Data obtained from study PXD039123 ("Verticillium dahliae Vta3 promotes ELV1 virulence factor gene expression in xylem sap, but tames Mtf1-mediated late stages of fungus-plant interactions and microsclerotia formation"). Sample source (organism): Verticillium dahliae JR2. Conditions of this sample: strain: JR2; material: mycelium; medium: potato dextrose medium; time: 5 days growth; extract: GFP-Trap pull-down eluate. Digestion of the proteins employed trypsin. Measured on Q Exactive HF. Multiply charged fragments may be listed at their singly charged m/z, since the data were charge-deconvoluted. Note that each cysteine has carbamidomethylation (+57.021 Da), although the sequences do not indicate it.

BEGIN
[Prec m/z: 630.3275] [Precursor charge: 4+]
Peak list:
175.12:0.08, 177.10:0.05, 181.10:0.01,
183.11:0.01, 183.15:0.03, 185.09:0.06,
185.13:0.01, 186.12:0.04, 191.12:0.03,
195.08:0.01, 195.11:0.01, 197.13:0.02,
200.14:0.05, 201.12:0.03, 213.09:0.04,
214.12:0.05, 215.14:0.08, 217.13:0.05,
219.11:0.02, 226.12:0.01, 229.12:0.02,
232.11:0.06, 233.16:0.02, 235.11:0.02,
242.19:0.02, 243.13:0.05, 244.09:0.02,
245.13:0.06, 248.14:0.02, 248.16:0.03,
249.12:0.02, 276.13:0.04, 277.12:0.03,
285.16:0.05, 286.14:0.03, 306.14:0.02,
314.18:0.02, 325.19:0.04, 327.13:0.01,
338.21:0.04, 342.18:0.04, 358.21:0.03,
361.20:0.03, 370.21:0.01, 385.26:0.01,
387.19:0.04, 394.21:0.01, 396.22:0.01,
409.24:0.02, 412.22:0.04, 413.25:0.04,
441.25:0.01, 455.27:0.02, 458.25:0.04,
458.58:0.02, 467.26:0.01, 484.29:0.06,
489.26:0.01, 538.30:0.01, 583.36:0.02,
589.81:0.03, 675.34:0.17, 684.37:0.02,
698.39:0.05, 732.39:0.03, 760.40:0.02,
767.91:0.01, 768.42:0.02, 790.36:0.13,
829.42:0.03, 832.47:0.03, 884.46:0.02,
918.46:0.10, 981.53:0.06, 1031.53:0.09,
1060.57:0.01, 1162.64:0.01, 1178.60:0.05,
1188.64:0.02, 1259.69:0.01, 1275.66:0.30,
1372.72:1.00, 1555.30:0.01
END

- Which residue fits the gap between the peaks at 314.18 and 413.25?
  They sit 99.07 apart, and that matches valine (V) (residue mass 99.07).

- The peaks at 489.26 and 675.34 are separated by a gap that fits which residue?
  Peak-to-peak difference 186.08; matches tryptophan (W), residue mass 186.08.

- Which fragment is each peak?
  {"y1 +R": 175.12, "y2 +W": 361.20, "y3 +Q": 489.26, "y3^2": 245.13, "y4 +W": 675.34, "y5 +D": 790.36, "y8 +FLK": 1178.60, "y8^2": 589.81, "y9 +P": 1275.66, "y10 +P": 1372.72, "y10^3": 458.25, "y13^2 +GLD": 829.42, "b2 +AK": 200.14, "b3 +N": 314.18, "b4 +V": 413.25, "b5 +A": 484.29, "b7 +FE": 760.40, "b9 +TG": 918.46, "b10 +L": 1031.53, "b2-NH3": 183.11, "b4-NH3": 396.22, "b5-NH3": 467.26, "a4": 385.26, "int DP-CO": 185.09, "int NV-CO": 186.12, "int AF-CO": 191.12, "int PP": 195.11, "int LD-CO": 201.12, "int DP": 213.09, "int NV": 214.12, "int AF": 219.11, "int LD": 229.12, "int LK": 242.19, "int FE-CO": 249.12, "int FE": 277.12, "int NVA": 285.16, "int GLD": 286.14, "int PPF": 342.18, "int PFL": 358.21, "int TGLD": 387.19, "int PPFLK": 583.36, "int PPFLKD": 698.39}

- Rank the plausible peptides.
  * AKNVAFETGLDPPFLKDWQWR (99%)

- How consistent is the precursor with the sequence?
  The m/z calculates to 630.3274, so the error is +0.2 ppm.

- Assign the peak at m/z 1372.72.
  m/z 1372.72 is labelled y10, which refers to the last 10 residues (PPFLKDWQWR), charge 1+.

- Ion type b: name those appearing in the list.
  b2, b3, b4, b5, b7, b9 and b10.